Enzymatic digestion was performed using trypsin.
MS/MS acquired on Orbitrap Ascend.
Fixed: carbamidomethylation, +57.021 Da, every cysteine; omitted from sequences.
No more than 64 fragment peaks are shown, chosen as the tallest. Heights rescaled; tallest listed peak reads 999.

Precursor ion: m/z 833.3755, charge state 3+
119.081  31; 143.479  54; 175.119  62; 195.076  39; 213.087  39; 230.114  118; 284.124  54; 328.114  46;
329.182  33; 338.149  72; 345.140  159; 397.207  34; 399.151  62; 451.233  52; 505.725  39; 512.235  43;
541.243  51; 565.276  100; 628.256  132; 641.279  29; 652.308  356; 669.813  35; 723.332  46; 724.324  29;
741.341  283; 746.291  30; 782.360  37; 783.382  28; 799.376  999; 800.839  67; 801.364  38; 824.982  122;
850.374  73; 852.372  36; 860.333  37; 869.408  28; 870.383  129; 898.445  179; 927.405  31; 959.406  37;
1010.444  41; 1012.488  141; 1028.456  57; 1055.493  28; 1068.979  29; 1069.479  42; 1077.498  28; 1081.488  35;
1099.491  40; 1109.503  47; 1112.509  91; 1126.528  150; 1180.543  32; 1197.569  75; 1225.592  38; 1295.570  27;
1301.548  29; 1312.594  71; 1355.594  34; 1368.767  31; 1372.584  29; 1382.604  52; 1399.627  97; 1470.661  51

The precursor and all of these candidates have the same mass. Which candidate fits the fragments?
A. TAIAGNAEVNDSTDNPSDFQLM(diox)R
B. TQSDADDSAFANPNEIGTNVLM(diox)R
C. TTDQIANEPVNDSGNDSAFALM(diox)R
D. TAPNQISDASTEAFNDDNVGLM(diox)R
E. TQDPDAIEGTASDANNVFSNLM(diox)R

E.

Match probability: 0.90
Peak assignments:
m/z 799.376: y6
m/z 652.308: y5
m/z 741.341: b7
m/z 898.445: y7
m/z 345.140: b3
m/z 1126.528: y9
m/z 1012.488: y8
m/z 628.256: b6
m/z 870.383: b8
m/z 230.114: b2
m/z 565.276: y4
m/z 1399.627: y12
m/z 1197.569: y10
m/z 338.149: y2
m/z 1312.594: y11
m/z 399.151: int DPDA
m/z 175.119: y1
m/z 1028.456: b10
m/z 284.124: int PDA
m/z 1382.604: y12-NH3
m/z 451.233: y3
m/z 1470.661: y13
m/z 1109.503: y9-NH3
m/z 723.332: b7-H2O
m/z 328.114: b3-NH3
m/z 1069.479: y20-NH3(2+)+i
m/z 1010.444: b10-H2O
m/z 1099.491: b11
m/z 213.087: b2-NH3
m/z 852.372: b8-H2O
m/z 1081.488: b11-H2O
m/z 397.207: int PDAI
m/z 1180.543: y10-NH3
m/z 927.405: b9
m/z 1372.584: b14
m/z 1068.979: y20-NH3(2+)
m/z 1301.548: b13
m/z 1077.498: y20(2+)
m/z 1295.570: y11-NH3